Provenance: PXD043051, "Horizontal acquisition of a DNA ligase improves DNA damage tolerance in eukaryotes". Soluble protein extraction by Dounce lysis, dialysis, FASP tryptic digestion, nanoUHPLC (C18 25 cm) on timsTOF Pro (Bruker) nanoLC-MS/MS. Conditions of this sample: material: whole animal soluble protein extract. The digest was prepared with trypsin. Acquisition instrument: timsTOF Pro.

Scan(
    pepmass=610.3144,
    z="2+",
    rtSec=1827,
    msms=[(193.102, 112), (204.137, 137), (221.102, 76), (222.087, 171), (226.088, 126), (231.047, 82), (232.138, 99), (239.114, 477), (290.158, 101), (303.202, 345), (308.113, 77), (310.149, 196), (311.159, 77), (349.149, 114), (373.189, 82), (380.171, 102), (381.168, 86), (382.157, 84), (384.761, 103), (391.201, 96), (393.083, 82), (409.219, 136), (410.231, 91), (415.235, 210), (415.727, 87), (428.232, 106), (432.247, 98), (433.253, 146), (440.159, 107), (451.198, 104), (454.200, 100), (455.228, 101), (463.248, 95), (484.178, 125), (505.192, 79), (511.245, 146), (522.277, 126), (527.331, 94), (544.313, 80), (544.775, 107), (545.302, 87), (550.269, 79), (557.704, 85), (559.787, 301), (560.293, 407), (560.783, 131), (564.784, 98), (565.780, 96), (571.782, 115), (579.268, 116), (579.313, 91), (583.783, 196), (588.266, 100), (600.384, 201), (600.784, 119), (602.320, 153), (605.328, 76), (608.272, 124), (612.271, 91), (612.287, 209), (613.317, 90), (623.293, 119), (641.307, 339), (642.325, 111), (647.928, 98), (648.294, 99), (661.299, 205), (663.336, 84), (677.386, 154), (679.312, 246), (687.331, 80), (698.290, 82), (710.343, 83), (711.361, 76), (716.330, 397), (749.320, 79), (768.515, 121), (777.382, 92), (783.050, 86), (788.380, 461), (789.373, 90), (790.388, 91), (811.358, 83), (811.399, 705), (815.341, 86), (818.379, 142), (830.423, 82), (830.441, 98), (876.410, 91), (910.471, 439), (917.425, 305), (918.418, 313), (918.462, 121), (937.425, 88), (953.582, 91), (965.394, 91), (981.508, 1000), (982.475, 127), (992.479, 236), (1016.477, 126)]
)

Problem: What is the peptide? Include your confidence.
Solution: THAVTMFEVGK, probability 0.99

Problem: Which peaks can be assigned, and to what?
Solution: 204.137 y2 | 221.102 b2-H2O | 239.114 b2 | 290.158 y5++ | 303.202 y3 | 310.149 b3 | 409.219 b4 | 432.247 y4 | 559.787 y10++ | 560.293 y10++ isotope | 579.313 y5 | 623.293 b6-H2O | 641.307 b6 | 710.343 y6 | 788.380 b7 | 811.399 y7 | 910.471 y8 | 917.425 b8 | 981.508 y9 | 1016.477 b9

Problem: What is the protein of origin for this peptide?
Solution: Uncharacterized protein (EDS130_LOCUS16430, A0A813Z7C1, Adineta ricciae), residues 436 to 446 (other genes whose proteins hold it: 6).

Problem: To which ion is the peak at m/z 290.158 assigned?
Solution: m/z 290.158 is due to y5++, that is, the last 5 residues (FEVGK), charge 2+.

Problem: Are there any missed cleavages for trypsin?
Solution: No, none.